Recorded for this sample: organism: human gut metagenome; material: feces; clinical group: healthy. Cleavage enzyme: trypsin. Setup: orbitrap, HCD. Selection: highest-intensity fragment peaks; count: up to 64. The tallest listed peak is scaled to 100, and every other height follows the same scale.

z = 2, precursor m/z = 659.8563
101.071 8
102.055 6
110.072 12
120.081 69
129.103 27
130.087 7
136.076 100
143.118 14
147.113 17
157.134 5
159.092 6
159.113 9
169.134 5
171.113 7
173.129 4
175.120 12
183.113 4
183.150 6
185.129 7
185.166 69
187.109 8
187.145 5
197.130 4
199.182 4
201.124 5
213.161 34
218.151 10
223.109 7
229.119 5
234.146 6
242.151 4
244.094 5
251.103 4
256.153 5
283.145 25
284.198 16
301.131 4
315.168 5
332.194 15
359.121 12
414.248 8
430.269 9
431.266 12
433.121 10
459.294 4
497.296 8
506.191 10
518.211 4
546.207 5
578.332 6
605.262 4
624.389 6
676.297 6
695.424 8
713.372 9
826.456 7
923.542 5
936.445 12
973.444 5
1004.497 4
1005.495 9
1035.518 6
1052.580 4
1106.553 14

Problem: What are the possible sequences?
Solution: VIAVDDQFVNAK, probability 99%

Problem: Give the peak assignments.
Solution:
- 147.113: y1
- 218.151: y2
- 332.194: y3
- 431.266: y4
- 578.332: y5
- 936.445: y8
- 1035.518: y9
- 1106.553: y10
- 213.161: b2
- 284.198: b3
- 129.103: y1-H2O
- 130.087: y1-NH3
- 201.124: y2-NH3
- 315.168: y3-NH3
- 185.166: a2
- 359.121: internal-DDQ
- 506.191: internal-DDQF
- 101.071: immonium Q
- 120.081: immonium F